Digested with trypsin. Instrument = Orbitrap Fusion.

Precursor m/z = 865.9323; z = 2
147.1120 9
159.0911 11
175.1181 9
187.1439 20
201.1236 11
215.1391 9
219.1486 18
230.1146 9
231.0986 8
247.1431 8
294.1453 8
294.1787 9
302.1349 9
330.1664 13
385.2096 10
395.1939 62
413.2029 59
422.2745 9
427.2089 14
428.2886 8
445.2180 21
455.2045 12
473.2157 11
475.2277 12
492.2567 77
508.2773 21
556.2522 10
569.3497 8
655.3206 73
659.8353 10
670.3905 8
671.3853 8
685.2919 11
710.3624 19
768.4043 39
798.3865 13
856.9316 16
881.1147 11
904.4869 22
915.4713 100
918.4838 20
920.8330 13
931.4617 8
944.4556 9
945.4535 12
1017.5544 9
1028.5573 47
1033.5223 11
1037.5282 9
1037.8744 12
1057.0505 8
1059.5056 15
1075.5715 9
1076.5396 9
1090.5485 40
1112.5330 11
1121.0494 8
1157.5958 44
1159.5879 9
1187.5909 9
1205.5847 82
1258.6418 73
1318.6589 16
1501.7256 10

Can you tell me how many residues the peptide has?
A total of 15 residues.

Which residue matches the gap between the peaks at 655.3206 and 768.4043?
Taking the difference yields 113.0837, in agreement with leucine or isoleucine (L/I), residue mass 113.0841.

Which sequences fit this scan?
AGTGWTEIFIYPGYR - 0.99

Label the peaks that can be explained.
| m/z | ion |
|---|---|
| 159.0911 | Imm-W |
| 175.1181 | y1 |
| 230.1146 | b3 |
| 231.0986 | internal TE |
| 445.2180 | a5 |
| 455.2045 | b5-H2O |
| 473.2157 | b5 |
| 475.2277 | y4-NH3 |
| 492.2567 | y4 |
| 556.2522 | b6-H2O |
| 655.3206 | y5 |
| 685.2919 | b7-H2O |
| 768.4043 | y6 |
| 798.3865 | b8-H2O |
| 856.9316 | p-H2O++ |
| 915.4713 | y7 |
| 945.4535 | b9-H2O |
| 1028.5573 | y8 |
| 1076.5396 | b10 |
| 1157.5958 | y9 |
| 1258.6418 | y10 |
| 1318.6589 | b12-H2O |

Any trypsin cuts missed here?
Zero missed sites.

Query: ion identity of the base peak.
The signal at m/z 915.4713 corresponds to y7, namely the last 7 residues (FIYPGYR), charge 1+.